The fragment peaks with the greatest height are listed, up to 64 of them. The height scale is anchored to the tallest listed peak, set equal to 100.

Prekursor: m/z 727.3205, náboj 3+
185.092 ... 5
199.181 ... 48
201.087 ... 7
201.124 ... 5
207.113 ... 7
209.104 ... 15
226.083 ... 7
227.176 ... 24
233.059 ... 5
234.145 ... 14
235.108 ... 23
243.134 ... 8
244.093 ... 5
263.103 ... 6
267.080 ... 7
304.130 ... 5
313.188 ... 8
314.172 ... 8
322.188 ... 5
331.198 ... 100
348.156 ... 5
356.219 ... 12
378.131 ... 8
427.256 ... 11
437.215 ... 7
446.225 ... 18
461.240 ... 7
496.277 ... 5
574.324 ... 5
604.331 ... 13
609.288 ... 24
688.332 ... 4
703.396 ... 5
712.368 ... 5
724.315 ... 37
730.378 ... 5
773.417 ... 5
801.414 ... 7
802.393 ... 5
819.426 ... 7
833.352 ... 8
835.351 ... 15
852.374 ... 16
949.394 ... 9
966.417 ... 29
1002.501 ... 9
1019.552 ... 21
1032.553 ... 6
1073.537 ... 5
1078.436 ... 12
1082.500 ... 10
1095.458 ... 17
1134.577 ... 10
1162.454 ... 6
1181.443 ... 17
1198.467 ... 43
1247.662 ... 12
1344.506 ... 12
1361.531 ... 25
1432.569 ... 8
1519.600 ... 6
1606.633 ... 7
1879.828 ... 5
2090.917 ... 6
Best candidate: DFDIEDEENASLFQHNEK (fairly confident)
Modified residues: none | Formula: C93H134N24O37 | Monoisotopic mass: 2178.9342 Da | Mass error: +2.5 ppm | Cleavages seen: 5 of 17 | Protein: Protein BFR2 (BFR2, Q06631) | Residues: 20-37 | Species: Saccharomyces cerevisiae
Fragment annotation: b12-NH3 1361.531; a2 235.108; y8 1002.501; b3 378.131; b2 263.103; y9 1073.537; y6 802.393

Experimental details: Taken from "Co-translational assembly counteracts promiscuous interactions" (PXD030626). Sample species: Saccharomyces cerevisiae. Recorded for this sample: material: affinity pull-down eluate. Enzyme used for proteolysis: trypsin. The experiment used Orbitrap Fusion Lumos as its mass spectrometer. These are deconvoluted peaks, so an ion of higher charge, the precursor included, can appear at its 1+ m/z.